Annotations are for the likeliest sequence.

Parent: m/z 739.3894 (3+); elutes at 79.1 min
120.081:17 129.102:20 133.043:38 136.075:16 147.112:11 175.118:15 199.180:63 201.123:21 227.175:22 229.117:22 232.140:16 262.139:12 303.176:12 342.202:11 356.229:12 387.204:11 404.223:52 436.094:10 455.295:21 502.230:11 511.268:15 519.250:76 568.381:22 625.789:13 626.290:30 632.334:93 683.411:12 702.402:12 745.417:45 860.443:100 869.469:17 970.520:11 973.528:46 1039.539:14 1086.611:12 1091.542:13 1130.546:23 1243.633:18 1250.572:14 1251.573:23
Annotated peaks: 129.10 y1-H2O; 136.08 imm(Y); 147.11 y1; 262.14 y2; 745.42 y6; 860.44 y7; 973.53 y8; 1243.63 b12
Possible identities:
* PSTGVITTVSHYLDREVVDK - 0.90
Elemental formula: C97H158N26O33
Intensity explained: 26%
Cleavages seen: 5 of 19
From protein: Desmocollin-3 (DSC3, Q14574)
Neutral mass: 2215.146 Da
Termini: one end was not made by the enzyme

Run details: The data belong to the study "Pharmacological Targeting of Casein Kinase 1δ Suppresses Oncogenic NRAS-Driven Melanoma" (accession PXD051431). The sample was prepared from Homo sapiens. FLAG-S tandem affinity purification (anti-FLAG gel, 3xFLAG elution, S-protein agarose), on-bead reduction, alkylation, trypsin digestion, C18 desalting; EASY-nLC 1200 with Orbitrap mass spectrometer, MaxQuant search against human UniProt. Sample details: material: cells; treatment: bait: FLAG-S-USP46; extract: tandem affinity purification (anti-FLAG then S-protein). The protein sample was treated with trypsin for digestion. The fragmentation method was HCD, and the measurements were made on Q Exactive.